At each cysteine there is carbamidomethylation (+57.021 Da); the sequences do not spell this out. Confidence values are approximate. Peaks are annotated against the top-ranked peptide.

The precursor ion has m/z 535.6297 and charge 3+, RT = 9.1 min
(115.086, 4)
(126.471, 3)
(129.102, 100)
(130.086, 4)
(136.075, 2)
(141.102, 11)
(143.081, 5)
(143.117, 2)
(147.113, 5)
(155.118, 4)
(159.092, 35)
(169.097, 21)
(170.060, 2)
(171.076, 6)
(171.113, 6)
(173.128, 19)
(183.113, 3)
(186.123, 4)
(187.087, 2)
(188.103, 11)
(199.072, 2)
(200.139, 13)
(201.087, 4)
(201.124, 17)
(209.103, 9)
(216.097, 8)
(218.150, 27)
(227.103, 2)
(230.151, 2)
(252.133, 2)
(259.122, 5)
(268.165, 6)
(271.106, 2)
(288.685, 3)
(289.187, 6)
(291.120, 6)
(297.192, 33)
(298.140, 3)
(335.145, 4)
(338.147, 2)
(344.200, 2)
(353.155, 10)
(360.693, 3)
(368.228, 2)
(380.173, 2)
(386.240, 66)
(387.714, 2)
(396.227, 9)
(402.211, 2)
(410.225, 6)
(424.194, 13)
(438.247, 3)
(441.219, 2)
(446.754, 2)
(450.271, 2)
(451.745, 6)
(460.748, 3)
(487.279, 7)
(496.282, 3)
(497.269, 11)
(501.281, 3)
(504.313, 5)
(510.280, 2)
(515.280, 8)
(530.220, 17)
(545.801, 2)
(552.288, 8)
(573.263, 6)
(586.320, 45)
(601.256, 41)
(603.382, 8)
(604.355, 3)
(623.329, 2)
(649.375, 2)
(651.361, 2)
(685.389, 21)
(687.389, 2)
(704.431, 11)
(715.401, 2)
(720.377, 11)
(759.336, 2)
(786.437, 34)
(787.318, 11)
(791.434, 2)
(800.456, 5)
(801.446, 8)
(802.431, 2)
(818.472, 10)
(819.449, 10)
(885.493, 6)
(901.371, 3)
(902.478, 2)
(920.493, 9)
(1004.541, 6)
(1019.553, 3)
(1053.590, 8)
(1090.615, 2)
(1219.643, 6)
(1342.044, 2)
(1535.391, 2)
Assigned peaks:
y2: 218.150
y3: 289.187
y4: 386.240
y5: 515.280
y6: 586.320
y7: 685.389
y8: 786.437
y9: 885.493
y11: 1053.590
b2: 216.097
b3: 353.155
b4: 424.194
b5: 552.288
b7: 720.377
b7^2: 360.693
b8: 819.449
b8^2: 410.225
b9: 920.493
b9^2: 460.748
b10: 1019.553
b10^2: 510.280
b11: 1090.615
b11^2: 545.801
b12: 1219.643
y2-18: 200.139
y2-17: 201.124
y4-18: 368.228
y5-18: 497.269
b2-17: 199.072
b3-18: 335.145
b8-18: 801.446
b8-17: 802.431
b9-18: 902.478
b9-18^2: 451.745
b10-18^2: 501.281
a2: 188.103
PA-28 internal: 141.102
AV-28 internal: 143.117
PA internal: 169.097
AV internal: 171.113
AE internal: 201.087
HA internal: 209.103
EP internal: 227.103
PAV internal: 268.165
AKP internal: 297.192
AEP internal: 298.140
THAK internal: 438.247
Proposed peptides:
1. NTHAKPAVTVAEPAKA: 99%
Modified residues: none; Calculated mass: 1603.8682 Da; Explained intensity: 56%; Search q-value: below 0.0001; Protein's organism: Sordaria macrospora; Observed mass: 1603.867 Da; Order not shown by the fragments: N1-T2, P6-A7, K15-A16

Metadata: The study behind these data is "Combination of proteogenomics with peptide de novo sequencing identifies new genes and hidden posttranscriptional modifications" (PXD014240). The specimen is from Sordaria macrospora. The enzyme used for digestion was trypsin.